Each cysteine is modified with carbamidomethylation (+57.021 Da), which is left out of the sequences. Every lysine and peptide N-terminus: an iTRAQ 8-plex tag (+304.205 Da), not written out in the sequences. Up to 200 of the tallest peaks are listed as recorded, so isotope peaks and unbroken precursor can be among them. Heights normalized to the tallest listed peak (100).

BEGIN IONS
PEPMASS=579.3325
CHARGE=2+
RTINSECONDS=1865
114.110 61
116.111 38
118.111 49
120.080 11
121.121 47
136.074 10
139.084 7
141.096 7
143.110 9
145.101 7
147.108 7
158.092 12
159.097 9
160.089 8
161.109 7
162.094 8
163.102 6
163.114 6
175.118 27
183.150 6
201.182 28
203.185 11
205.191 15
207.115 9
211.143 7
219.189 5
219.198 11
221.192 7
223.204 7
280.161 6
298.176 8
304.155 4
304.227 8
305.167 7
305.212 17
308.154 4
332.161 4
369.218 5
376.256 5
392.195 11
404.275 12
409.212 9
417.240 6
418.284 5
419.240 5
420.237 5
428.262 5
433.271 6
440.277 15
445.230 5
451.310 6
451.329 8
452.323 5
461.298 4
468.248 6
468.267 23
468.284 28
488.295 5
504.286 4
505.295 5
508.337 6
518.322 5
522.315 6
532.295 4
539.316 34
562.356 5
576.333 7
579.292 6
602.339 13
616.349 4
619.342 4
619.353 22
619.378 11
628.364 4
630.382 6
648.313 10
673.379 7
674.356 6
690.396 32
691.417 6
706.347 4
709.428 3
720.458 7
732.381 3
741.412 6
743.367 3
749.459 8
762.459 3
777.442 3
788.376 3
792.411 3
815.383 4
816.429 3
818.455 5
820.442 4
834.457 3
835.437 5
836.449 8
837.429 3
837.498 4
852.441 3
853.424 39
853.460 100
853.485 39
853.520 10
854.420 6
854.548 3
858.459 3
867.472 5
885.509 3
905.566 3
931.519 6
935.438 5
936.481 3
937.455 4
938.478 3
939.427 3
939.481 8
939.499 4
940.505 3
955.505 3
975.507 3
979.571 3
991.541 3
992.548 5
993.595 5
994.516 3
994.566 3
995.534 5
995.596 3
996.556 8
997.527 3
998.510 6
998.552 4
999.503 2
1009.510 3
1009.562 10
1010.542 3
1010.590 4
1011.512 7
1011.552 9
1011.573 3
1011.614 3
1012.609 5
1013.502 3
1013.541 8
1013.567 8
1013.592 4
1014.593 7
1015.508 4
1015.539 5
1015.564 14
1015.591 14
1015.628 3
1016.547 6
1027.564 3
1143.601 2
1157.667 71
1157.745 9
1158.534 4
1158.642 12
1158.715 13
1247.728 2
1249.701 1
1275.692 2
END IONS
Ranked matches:
1. YAPLSFR [0.75]
Measured neutral mass: 1156.650 Da
Fragment annotation: 114.110: tag reporter, 116.111: tag reporter, 118.111: tag reporter, 121.121: tag reporter, 136.074: Y immonium, 158.092: y1-NH3, 175.118: y1, 298.176: internal PLS, 305.167: y2-NH3, 305.212: cleaved tag, 369.218: internal APLS, 392.195: y3-NH3, 409.212: y3, 440.277: a1, 468.284: b1, 504.286: y4-H2O, 522.315: y4, 539.316: b2, 602.339: y5-NH3, 619.353: y5, 673.379: y6-NH3, 690.396: y6, 749.459: b4, 818.455: b5-H2O, 1157.667: precursor

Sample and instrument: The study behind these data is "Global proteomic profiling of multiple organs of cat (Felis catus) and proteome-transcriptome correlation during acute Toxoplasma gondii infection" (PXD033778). The sample comes from Felis catus. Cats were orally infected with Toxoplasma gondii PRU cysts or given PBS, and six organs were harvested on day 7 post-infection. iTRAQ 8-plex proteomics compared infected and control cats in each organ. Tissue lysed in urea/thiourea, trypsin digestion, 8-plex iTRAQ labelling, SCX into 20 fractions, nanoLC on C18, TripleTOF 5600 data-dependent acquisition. Conditions of this sample: time: 7 days post-infection. Cleaved with trypsin. The instrument was TripleTOF 5600.